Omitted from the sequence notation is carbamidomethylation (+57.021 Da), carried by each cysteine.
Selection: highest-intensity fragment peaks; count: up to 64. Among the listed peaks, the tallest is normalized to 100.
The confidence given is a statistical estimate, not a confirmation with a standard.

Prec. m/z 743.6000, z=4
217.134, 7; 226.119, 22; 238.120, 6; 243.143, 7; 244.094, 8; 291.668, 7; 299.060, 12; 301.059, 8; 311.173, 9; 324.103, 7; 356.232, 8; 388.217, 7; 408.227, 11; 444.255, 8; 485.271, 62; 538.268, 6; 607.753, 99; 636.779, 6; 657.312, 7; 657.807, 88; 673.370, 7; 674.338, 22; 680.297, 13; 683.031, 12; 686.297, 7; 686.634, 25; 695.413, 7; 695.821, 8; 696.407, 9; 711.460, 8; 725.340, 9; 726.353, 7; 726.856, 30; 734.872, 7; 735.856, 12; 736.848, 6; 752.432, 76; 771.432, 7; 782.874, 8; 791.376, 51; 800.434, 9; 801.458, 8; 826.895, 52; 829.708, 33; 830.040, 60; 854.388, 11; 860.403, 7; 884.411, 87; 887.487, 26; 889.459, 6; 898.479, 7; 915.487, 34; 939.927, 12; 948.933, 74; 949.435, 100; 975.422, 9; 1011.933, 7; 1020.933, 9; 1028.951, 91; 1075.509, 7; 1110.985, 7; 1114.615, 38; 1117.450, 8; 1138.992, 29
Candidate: NKIEPLGYCEDAESNRQLESTEFNK
Confidence: 99%
Lower-ranked matches: none in contention
PTMs: only the fixed ones
Chemical formula: C125H195N35O47S
Theoretical neutral mass: 2970.3665 Da
Error: +1.5 ppm
Cleavages seen: 15 of 24
Protein's organism: Homo sapiens
Observed mass: 2970.371 Da
Residues the ladder does not order: N1-K2, S14-L18, S20-E22, F23-K25
Fragment annotation: 226.119: b(2)-NH3; 243.143: b(2); 291.668: b(5)++; 324.103: internal YC; 356.232: b(3); 408.227: y(3); 485.271: b(4); 538.268: b(9)++; 674.338: y(11)-H2O++; 686.297: y(17)+++; 695.413: b(6); 695.821: b(12)++; 725.340: y(6); 726.856: y(12)++; 752.432: b(7); 782.874: y(13)-NH3++; 791.376: y(13)++; 826.895: y(14)++; 829.708: y(21)+++; 830.040: y(21)+++ isotope; 854.388: y(7); 884.411: y(15)++; 898.479: b(8)-NH3; 915.487: b(8); 939.927: y(16)-H2O++; 948.933: y(16)++; 949.435: y(16)++ isotope; 1028.951: y(17)++; 1075.509: b(9); 1138.992: y(19)++

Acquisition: Sample: Homo sapiens. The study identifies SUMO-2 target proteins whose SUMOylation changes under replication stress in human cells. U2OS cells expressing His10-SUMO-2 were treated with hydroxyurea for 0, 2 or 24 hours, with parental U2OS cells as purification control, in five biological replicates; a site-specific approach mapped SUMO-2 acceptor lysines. Experimental condition: strain: U2OS; extract: His10-SUMO-2 conjugate purification (denaturing). The digest was prepared with trypsin. Tandem mass spectra were obtained by HCD.